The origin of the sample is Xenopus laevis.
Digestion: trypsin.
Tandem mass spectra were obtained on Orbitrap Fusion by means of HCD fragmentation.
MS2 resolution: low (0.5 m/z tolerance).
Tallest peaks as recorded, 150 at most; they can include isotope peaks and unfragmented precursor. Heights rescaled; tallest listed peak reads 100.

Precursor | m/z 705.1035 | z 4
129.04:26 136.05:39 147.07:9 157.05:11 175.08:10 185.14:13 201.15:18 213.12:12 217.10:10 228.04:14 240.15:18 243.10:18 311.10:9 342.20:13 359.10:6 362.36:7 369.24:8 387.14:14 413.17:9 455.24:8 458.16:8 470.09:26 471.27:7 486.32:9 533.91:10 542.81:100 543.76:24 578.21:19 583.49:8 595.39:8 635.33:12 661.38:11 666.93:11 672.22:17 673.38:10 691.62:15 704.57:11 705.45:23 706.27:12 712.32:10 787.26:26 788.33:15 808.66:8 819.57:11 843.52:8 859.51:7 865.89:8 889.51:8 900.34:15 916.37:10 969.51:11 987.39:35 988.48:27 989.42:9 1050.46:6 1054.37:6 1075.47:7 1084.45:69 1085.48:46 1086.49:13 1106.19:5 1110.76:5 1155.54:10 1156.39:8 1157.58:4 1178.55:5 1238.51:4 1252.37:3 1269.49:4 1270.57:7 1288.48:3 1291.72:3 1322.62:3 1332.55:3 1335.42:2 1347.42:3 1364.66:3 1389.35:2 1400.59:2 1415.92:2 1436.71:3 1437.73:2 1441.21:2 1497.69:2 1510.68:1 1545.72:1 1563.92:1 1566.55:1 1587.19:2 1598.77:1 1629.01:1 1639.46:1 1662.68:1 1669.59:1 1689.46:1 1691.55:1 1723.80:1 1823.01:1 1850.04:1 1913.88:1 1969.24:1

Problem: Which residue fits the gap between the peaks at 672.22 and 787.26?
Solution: gap=115.04; residue=aspartate (D); residue mass=115.03

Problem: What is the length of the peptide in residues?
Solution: Its length is 26 residues.

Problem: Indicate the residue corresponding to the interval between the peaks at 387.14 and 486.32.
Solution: The separation is 99.18, consistent with valine (V) at residue mass 99.07.

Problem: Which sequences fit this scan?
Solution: GSIEVLIKEYSSELNAPSLDSDSHAR, probability 99%

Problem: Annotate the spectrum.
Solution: 136.05 = Imm-Y | 157.05 = y1-H2O | 175.08 = y1 | 228.04 = y2-H2O | 240.15 = b3-H2O | 359.10 = a4 | 369.24 = b4-H2O | 387.14 = b4 | 458.16 = a5 | 470.09 = y4 | 471.27 = y4 13C | 486.32 = b5 | 533.91 = y15+++ or y10-H2O++ | 542.81 = y10++ | 578.21 = y11++ | 635.33 = y12++ | 672.22 = y6 | 691.62 = y13++ | 712.32 = b7 | 787.26 = y7 | 788.33 = y7 13C | 843.52 = y16++ | 900.34 = y8 | 969.51 = b9 | 987.39 = y9 | 988.48 = y9 13C | 1084.45 = y10 | 1085.48 = y10 13C | 1155.54 = y11 | 1156.39 = y11 13C | 1269.49 = y12 | 1322.62 = b25++ | 1364.66 = y13-H2O | 1598.77 = y15

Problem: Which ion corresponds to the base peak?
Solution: The ion y10++ accounts for m/z 542.81: the last 10 residues (PSLDSDSHAR), charge 2+.

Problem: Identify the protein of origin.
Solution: RNA-binding protein 25 (rbm25.S, Q08B25), residues 206 to 231 (other genes whose proteins hold it: 1).